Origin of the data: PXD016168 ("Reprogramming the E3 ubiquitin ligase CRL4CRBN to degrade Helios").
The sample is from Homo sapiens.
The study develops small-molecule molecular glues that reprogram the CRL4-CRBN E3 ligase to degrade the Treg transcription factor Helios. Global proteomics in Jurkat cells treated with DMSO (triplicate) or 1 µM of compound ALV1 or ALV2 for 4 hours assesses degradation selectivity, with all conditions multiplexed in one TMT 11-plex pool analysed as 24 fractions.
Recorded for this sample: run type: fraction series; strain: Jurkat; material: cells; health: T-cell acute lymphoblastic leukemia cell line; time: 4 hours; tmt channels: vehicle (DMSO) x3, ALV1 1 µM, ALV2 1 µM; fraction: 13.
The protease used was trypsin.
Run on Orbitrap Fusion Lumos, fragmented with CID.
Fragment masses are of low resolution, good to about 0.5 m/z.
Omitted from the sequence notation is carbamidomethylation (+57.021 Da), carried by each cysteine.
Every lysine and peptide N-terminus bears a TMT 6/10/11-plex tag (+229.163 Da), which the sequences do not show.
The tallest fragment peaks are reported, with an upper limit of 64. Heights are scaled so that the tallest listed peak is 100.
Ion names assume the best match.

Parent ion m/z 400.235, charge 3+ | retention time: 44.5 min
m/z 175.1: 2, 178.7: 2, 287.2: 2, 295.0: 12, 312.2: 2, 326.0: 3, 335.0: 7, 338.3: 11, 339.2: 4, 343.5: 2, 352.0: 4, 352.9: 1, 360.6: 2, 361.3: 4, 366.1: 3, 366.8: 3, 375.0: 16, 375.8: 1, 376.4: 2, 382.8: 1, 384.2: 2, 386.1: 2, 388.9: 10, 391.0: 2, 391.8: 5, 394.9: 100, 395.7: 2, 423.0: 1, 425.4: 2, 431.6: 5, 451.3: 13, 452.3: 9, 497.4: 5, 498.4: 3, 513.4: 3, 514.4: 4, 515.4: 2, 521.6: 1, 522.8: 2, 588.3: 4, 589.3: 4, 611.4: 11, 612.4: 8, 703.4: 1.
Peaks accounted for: y4^2 at 295.0, y2 at 338.3, b5^2 at 375.0, y3 at 451.3, b3 at 497.4, y4 at 588.3, b4 at 611.4
Putative peptide: GPLNHLYR [very strong, 99%]
PTMs: only the fixed ones | Calculated mass: 1197.6821 Da | Species: Homo sapiens | Order not fixed by the main ion series: G1-L3, Y7-R8